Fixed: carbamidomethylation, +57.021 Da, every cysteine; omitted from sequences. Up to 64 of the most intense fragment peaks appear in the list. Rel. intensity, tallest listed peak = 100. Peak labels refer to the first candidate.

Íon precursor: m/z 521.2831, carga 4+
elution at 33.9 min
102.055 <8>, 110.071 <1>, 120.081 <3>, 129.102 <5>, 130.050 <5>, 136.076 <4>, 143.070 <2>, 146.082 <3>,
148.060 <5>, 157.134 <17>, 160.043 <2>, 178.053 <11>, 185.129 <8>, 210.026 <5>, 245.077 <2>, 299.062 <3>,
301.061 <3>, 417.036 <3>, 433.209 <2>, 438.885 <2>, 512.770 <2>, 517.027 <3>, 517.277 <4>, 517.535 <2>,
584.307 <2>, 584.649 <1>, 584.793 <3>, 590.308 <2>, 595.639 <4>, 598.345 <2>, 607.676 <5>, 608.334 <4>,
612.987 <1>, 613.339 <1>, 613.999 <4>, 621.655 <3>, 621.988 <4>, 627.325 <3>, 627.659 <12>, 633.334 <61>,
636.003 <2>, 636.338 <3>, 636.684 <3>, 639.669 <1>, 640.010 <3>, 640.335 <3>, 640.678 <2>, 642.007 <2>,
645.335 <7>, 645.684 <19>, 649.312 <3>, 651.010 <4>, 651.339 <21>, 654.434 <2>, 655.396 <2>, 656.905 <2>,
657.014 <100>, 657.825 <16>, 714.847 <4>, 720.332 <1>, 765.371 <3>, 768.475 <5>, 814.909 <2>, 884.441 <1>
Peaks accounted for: 148.060 y1 +E, 657.825 y11^2+, 438.885 y11^3+, 714.847 y12^2+ +N, 765.371 y13^2+ +T, 814.909 y14^2+ +V, 595.639 y15^3+ +R, 633.334 y16^3+ +I, 657.014 y17^3+ +A, 185.129 b2 +LA, 654.434 b6, 768.475 b7 +N, 607.676 b16^3+, 130.050 y1-H2O, 245.077 y2-NH3, 649.312 y11-NH3^2+, 884.441 y15-NH3^2+, 157.134 a2, 517.027 precursor-NH3^4+, 102.055 immonium E, 517.277 precursor-NH3^4+ 13C
Interpretation: LAIRVTNPNARLRSEENE
Confidence: high
Precursor error: +2.7 ppm; Intensity explained: 60%; Backbone bonds with an ion: 9 of 17; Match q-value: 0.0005; Protein: Large ribosomal subunit protein eL32 (RPL32, P62910); Taxon: Homo sapiens

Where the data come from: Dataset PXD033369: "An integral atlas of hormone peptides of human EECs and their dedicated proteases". Organism: Homo sapiens. Human ileum-derived organoids with doxycycline-inducible NEUROG3 were differentiated into enteroendocrine cells to study prohormone processing. CRISPR-Cas9 knockouts of hormone-processing proteases (PCSK1, PCSK2, PCSK1/PCSK2, CPE, CPB1 and others) were compared with parental and wild-type sibling clones by peptidomics of intracellular lysates and stimulated secretomes, in technical triplicates. No protease step here; the peptides were measured undigested. Acquisition instrument: Orbitrap Exploris 480.